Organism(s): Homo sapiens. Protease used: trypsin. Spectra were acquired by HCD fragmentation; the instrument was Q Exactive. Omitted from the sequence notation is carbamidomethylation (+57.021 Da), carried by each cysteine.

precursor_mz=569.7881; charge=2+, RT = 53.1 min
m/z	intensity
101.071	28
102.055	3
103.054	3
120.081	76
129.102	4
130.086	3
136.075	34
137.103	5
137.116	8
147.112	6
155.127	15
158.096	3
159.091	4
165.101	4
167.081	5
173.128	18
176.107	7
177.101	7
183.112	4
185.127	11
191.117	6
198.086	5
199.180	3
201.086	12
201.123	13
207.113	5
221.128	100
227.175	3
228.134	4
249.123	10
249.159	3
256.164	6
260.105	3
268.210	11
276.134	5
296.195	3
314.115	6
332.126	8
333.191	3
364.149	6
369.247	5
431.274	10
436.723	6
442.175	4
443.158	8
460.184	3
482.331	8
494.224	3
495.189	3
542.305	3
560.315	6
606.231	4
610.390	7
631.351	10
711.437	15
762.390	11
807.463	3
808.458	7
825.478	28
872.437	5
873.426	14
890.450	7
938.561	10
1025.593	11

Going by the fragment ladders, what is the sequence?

The precursor ion at m/z 569.7881 carries charge 2+, so its neutral mass is 1137.562 Da.

y ladder (C-terminus first), start = water + proton (19.018):
y1 155.127: +136.109 = K(+8.01)
y2 268.210: +113.083 = L/I
y3 431.274: +163.064 = Y
y4 560.315: +129.041 = E
y5 631.351: +71.036 = A
y6 762.390: +131.039 = M
y7 890.450: +128.060 = Q
The whole peptide (MH+) lies 248.12 above the last y ion, matching a gap that could be F + T

So far the sequence reads (248.12 Da)QMAEYLK(+8), with masses in place of the unread parts. Mass does not tell L from I, so L stands for either.

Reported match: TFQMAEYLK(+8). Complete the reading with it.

- TF: calculated 248.116, observed 248.12
Its calculated mass is 1137.562 Da, and the precursor gives 1137.562.

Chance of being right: 0.99
Labelled peaks:
- 155.127: y1
- 268.210: y2
- 431.274: y3
- 560.315: y4
- 631.351: y5
- 762.390: y6
- 890.450: y7
- 249.123: b2
- 137.116: y1-H2O
- 542.305: y4-H2O
- 872.437: y7-H2O
- 873.426: y7-NH3
- 436.723: y7-H2O 2+
- 221.128: a2
- 201.086: AE internal
- 260.105: QM internal
- 276.134: FQ internal
- 314.115: MAE-H2O internal
- 332.126: MAE internal
- 364.149: AEY internal
- 460.184: QMAE internal
- 495.189: MAEY internal
- 101.071: immonium Q
- 102.055: immonium E
- 120.081: immonium F
- 136.075: immonium Y